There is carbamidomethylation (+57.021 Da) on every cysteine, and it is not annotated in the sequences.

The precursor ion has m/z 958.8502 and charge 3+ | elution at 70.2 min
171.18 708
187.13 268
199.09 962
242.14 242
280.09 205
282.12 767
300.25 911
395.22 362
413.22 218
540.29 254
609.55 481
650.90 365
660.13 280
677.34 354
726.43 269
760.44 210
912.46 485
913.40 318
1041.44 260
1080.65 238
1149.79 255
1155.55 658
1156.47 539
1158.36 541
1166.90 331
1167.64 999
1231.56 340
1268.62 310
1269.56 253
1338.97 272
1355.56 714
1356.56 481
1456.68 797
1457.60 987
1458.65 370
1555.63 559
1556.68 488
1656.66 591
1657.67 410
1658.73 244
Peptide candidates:
1. VVTLKPTVLEHTVTSLN(+0.98)EGEQYLFR [possible]
2. VVTLKPTVLEHTVTSLNEGEQYLFR as its M+1 isotope [unlikely]
The 1 Da shift has two readings: isotope or deamidation.
Ion assignments (best match):
m/z 171.18: a2
m/z 199.09: b2
m/z 282.12: b3-H2O
m/z 395.22: b4-H2O
m/z 413.22: b4
m/z 609.55: b11²⁺
m/z 650.90: b12-H2O²⁺
m/z 660.13: b12²⁺
m/z 726.43: y5
m/z 760.44: b14²⁺
m/z 912.46: y7
m/z 913.40: y7 M+1
m/z 1041.44: y8
m/z 1080.65: b10
m/z 1156.47: y9
m/z 1167.64: y20²⁺
m/z 1231.56: y21²⁺
m/z 1269.56: y10
m/z 1338.97: y23²⁺
m/z 1356.56: y11
m/z 1457.60: y12
m/z 1458.65: y12 M+1

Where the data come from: The sample is from Homo sapiens. Sample conditions: material: skeletal muscle biopsy; clinical group: healthy (no neuromuscular disorder); extract: whole tissue protein lysate, tryptic digest. The peptides come from proteins digested with trypsin. How were the spectra acquired? On Orbitrap Fusion Lumos, using HCD. Fragment tolerance: 0.5 m/z.